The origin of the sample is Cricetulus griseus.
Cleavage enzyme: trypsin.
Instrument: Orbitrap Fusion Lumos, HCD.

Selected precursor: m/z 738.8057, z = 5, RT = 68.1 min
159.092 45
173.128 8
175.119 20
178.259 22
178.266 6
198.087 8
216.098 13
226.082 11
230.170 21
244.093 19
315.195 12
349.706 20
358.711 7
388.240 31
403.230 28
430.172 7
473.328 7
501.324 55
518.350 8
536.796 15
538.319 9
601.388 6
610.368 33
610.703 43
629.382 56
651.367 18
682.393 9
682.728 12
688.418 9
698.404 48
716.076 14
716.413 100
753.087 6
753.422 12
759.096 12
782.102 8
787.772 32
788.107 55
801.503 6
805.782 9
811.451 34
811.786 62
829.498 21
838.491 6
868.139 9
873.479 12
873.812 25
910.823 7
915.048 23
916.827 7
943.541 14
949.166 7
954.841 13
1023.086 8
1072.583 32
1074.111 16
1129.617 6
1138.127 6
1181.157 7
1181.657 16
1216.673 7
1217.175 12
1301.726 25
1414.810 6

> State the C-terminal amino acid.
R, arginine.

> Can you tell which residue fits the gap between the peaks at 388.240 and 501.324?
gap=113.084; residue=leucine or isoleucine (L/I); residue mass=113.084

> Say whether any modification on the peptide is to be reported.
Yes, record a TMT 6/10/11-plex tag on the N-terminus, a TMT 6/10/11-plex tag on K17 and a TMT 6/10/11-plex tag on K23.

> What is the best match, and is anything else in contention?
(tmt)-SALQSINEWASQTTDGK(tmt)LPEVTK(tmt)DVER - high

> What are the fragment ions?
immonium W at 159.092, y1 at 175.119, internal-QS-H2O at 198.087, internal-QS at 216.098, internal-NE-H2O at 226.082, intact tag at 230.170, internal-NE at 244.093, b2 at 388.240, y3 at 403.230, internal-NEW at 430.172, a3 at 473.328, b3 at 501.324, y7++ at 538.319, a4 at 601.388, y12+++ at 610.368, y12+++ 13C at 610.703, b4 at 629.382, y9++ at 651.367, y14+++ at 682.393, y14+++ 13C at 682.728, a5 at 688.418, b5-H2O at 698.404, y15+++ at 716.076, b5 at 716.413, y17+++ at 787.772, y17+++ 13C at 788.107, a6 at 801.503, y18+++ at 811.451, y18+++ 13C at 811.786, b6 at 829.498, y19+++ at 873.479, y19+++ 13C at 873.812, y12++ at 915.048, b7 at 943.541, y14++ at 1023.086, b8 at 1072.583, b25+++ at 1129.617, y17++ at 1181.157, y17++ 13C at 1181.657, y18++ at 1216.673, y18++ 13C at 1217.175, y9 at 1301.726, y10 at 1414.810

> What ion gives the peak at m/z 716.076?
Assignment for m/z 716.076: y15+++, i.e. the last 15 residues (TTDGKLPEVTKDVER), charge 3+.

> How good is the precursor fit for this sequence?
Taking 738.8049 as the calculated m/z, the error equals +1.1 ppm.